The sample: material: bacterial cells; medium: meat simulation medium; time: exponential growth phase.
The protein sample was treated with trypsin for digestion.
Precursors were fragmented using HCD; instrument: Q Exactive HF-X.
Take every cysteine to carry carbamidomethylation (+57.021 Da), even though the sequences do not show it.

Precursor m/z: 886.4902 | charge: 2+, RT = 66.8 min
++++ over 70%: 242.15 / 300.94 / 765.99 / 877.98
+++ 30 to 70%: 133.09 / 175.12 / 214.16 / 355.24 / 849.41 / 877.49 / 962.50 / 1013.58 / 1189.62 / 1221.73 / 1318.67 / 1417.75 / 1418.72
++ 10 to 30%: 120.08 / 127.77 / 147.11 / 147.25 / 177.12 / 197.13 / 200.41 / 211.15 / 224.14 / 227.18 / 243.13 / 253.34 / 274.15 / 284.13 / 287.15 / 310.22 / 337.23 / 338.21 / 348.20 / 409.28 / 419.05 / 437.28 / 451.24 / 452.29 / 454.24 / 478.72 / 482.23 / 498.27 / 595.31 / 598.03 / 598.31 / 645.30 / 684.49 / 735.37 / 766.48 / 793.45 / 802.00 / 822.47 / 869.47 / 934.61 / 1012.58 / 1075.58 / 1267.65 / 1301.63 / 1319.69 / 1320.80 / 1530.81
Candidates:
1) QLIVENLINHFFER (confidence 99%)
Molecular formula: C82H126N22O22
Cleavages seen: 12 of 13
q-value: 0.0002
Observed mass: 1770.966 Da
Residues the ladder does not order: F12-E13
Fragment ions:
ion	m/z
b2	242.15
prec-NH3++	877.98
b3	355.24
prec-H2O++	877.49
y11	1417.75
y9	1189.62
y7	962.50
y10	1318.67
a2	214.16
y6	849.41
y1	175.12
b3-NH3	338.21
y5	735.37
y4	598.31
imm(F)	120.08
y12	1530.81
y10-NH3	1301.63
b4-NH3	437.28
int LI	227.18
b7-NH3	793.45
y8	1075.58
b3-H2O	337.23
y13++	822.47
y3	451.24
b2-H2O	224.14
y9++	595.31